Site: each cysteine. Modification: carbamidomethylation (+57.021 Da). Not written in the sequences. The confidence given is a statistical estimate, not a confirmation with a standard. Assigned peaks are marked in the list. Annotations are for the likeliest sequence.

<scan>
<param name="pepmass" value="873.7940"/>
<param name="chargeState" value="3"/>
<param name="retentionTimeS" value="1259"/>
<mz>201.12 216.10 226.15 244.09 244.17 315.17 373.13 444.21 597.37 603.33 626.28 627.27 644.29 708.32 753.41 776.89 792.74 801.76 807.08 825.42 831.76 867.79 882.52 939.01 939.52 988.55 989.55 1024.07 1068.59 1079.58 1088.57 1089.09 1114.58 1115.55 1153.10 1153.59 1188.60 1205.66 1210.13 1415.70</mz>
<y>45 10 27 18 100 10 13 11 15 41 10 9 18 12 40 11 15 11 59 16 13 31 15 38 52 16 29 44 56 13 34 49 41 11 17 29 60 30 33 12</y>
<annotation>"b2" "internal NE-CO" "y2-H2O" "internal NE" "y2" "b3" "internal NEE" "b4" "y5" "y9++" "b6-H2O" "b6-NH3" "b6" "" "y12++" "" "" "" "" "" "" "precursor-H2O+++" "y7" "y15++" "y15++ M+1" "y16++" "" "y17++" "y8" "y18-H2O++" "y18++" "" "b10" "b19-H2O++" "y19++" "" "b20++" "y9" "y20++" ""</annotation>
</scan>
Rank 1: SLNEEAVKKDNSVHWERPQKPK
How sure: high, 99%
Lower-ranked matches: n/a
PTMs: none | Elemental formula: C114H183N35O36 | Calculated mass: 2618.3565 Da | Intensity explained: 77% | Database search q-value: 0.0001 | Organism: Homo sapiens | Neutral mass: 2618.360 Da

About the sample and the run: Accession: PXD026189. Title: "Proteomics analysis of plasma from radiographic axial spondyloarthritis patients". Taxonomy: Homo sapiens. Recorded for this sample: material: depleted plasma; treatment: adalimumab; clinical group: axial spondyloarthritis, responder. For digestion, trypsin was used. The peptides were measured on Q Exactive HF.